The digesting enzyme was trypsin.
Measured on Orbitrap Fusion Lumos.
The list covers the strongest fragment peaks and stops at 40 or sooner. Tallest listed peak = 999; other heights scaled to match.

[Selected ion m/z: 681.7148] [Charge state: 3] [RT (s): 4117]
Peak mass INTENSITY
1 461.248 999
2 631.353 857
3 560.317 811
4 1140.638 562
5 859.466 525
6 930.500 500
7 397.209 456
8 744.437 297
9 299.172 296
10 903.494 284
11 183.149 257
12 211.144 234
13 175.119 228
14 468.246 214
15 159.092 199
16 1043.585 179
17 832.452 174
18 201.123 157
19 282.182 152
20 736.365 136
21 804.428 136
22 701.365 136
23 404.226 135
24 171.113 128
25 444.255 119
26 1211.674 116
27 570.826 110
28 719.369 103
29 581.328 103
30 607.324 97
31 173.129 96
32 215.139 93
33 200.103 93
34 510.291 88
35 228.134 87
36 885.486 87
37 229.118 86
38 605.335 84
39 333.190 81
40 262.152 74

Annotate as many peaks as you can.
175.12: y1 +R | 262.15: y2 +S | 333.19: y3 +A | 404.23: y4 +A | 461.25: y5 +G | 560.32: y6 +V | 631.35: y7 +A | 744.44: y8 +L | 859.47: y9 +D | 930.50: y10 +A | 1043.59: y11 +L | 1140.64: y12 +P | 570.83: y12²⁺ | 1211.67: y13 +A | 171.11: b2 +VA | 299.17: b3 +Q | 719.37: b7 | 832.45: b8 +L | 903.49: b9 +A | 468.25: b5-NH3 | 701.37: b7-H2O | 885.49: b9-H2O | 183.15: internal PL-CO | 200.10: internal AQ | 201.12: internal DL-CO | 211.14: internal PL | 228.13: internal QV | 229.12: internal DL | 282.18: internal LAP | 397.21: internal PLAD | 510.29: internal PLADL | 581.33: internal PLADLA

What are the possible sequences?
VAQVSSFLAPLADLAVGAASR
Match confidence: 99%

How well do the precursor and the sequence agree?
theoretical_mz=681.7126; error=+3.2 ppm.